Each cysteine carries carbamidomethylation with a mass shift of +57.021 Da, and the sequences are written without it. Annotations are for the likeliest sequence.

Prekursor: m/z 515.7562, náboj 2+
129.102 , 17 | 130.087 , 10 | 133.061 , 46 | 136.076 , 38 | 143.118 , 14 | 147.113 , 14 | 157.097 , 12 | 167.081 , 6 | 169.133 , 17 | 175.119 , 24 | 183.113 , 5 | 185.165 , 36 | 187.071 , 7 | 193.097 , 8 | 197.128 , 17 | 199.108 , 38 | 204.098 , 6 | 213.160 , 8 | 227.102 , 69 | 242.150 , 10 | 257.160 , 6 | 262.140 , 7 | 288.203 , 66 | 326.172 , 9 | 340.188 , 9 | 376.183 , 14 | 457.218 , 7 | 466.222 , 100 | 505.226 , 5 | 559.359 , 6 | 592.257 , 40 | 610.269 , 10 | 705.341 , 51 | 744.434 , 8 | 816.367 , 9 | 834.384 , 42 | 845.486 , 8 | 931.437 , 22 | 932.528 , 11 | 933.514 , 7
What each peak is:
147.113 y1 +K
262.140 y2 +D
376.183 y3 +N
505.226 y4 +E
592.257 y5 +S
705.341 y6 +I
834.384 y7 +E
931.437 y8 +P
466.222 y8++
197.128 b2 +VP
326.172 b3 +E
129.102 y1-H2O
130.087 y1-NH3
816.367 y7-H2O
457.218 y8-H2O++
169.133 a2
199.108 PE-CO internal
227.102 PE internal
340.188 PEI internal
Candidates:
1. VPEISENDK: very strong, 99%
Modified residues: none; Mass error: -0.0 ppm; Intensity explained: 59%; Observed mass: 1029.498 Da; Residues the ladder does not order: none

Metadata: Proteins were digested with trypsin. Fragment spectra were generated by HCD and measured on Q Exactive HF.